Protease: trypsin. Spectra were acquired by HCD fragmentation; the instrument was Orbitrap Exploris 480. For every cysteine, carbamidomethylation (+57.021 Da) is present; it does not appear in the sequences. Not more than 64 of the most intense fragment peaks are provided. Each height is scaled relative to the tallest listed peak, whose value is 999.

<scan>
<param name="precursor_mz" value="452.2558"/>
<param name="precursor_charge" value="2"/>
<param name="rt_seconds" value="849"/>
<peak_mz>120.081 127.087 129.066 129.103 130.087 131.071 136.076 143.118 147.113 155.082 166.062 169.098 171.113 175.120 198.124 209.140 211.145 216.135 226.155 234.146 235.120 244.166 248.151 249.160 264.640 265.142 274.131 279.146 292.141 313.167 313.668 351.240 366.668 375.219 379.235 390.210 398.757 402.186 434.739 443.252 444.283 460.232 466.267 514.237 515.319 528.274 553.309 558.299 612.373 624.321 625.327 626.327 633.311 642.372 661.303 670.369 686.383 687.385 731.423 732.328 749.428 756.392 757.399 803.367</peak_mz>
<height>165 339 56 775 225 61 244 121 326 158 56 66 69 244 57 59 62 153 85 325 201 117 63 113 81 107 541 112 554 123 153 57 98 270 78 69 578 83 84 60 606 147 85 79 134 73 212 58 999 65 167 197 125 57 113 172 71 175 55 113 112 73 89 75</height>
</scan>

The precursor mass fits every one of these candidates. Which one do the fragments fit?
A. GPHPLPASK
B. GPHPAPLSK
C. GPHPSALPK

B; GPHPAPLSK.

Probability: 99%
Interpreted peaks:
612.37  y6
129.10  y1-H2O
444.28  y4
292.14  b3
274.13  b3-H2O
127.09  a2
147.11  y1
234.15  y2
375.22  y7++
130.09  y1-NH3
235.12  internal PH
670.37  b7
155.08  b2
216.14  y2-H2O
460.23  b5
515.32  y5
249.16  y5-H2O++
279.15  b6++
749.43  y7
757.40  b8
466.27  internal PAPLS
379.24  internal PAPL
169.10  internal PA
211.15  internal PL
443.25  precursor-H2O++
642.37  a7
731.42  y7-H2O